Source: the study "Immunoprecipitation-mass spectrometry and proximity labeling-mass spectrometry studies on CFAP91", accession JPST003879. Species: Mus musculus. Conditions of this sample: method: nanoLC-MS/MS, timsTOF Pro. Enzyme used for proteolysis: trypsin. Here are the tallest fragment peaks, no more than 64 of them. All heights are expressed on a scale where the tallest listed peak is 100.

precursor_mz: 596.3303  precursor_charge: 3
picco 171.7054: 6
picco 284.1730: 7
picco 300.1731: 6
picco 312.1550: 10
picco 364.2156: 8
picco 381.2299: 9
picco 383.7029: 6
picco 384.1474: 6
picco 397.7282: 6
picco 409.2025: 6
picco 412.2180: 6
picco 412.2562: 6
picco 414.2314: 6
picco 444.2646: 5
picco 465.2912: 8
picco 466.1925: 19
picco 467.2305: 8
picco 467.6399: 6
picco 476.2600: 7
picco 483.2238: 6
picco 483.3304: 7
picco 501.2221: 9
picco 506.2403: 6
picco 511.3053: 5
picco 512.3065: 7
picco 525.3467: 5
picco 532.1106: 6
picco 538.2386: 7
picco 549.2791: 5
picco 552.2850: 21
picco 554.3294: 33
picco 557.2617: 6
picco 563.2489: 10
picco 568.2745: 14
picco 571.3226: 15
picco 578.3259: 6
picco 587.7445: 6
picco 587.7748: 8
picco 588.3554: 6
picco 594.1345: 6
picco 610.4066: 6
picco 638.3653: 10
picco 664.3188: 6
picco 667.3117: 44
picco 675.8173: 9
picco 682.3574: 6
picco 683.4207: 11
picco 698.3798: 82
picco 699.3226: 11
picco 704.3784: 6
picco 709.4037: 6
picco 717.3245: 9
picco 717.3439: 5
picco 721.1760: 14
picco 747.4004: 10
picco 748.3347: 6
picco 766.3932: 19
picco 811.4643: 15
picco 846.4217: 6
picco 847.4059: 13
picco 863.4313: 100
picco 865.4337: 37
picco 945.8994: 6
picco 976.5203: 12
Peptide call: (cam)-DKVGLQILPVDGNPHK 55%; or D(cam)KVGLQILPVDGNPHK 5%
Same sequence; the site is what is uncertain.
Neutral mass: 1785.969 Da
Peak identities (first sequence):
- 863.4313: y8
- 698.3798: b6
- 667.3117: y6
- 552.2850: y5
- 766.3932: y7
- 811.4643: b7
- 976.5203: y9
- 312.1550: int(PVD)
- 381.2299: y3
- 284.1730: y2
- 846.4217: y8-NH3
- 397.7282: b7-NH3(2+)
- 383.7029: y7(2+)
- 412.2562: int(GLQI)
- 511.3053: b9(2+)